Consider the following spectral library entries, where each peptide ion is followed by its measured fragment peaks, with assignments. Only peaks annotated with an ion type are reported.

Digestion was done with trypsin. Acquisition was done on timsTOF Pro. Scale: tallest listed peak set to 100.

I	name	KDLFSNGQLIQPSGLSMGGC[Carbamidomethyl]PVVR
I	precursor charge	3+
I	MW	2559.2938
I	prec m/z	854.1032
m/z (Th) | int | assignment
:-: | :-: | :-:
442.228 | 9 | PSGLS internal
470.303 | 4 | y4
504.280 | 3 | b4
558.801 | 8 | b10^2+
687.360 | 7 | y6
734.385 | 7 | b14-H2O^2+
744.379 | 43 | y7
762.379 | 3 | b7
834.439 | 4 | b16-H2O^2+
875.420 | 21 | y8
890.437 | 13 | b8
962.453 | 34 | y9
1003.519 | 24 | b9
1116.603 | 17 | b10
1132.557 | 9 | y11
1226.652 | 9 | b11-H2O
1244.657 | 25 | b11
1316.641 | 100 | y13
1426.694 | 20 | y14-H2O
1428.751 | 4 | b13
1444.694 | 18 | y14
2560.286 | 18 | precursor
Confidence: 99%

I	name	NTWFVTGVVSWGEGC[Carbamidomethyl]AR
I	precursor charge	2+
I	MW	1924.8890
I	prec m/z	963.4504
m/z (Th) | int | assignment
:-: | :-: | :-:
402.177 | 53 | b3
463.207 | 38 | y4
531.236 | 34 | b4-H2O
549.244 | 83 | b4
574.244 | 14 | y5-H2O
630.304 | 28 | b5-H2O
648.314 | 93 | b5
649.275 | 76 | y6
731.346 | 30 | b6-H2O
749.358 | 21 | b6
806.376 | 38 | b7
835.350 | 62 | y7
877.455 | 15 | a8
887.445 | 34 | b8-H2O
905.447 | 16 | b8
922.379 | 100 | y8
1021.447 | 89 | y9
1177.526 | 66 | y11
1278.585 | 67 | y12
1377.647 | 53 | y13
Confidence: 98%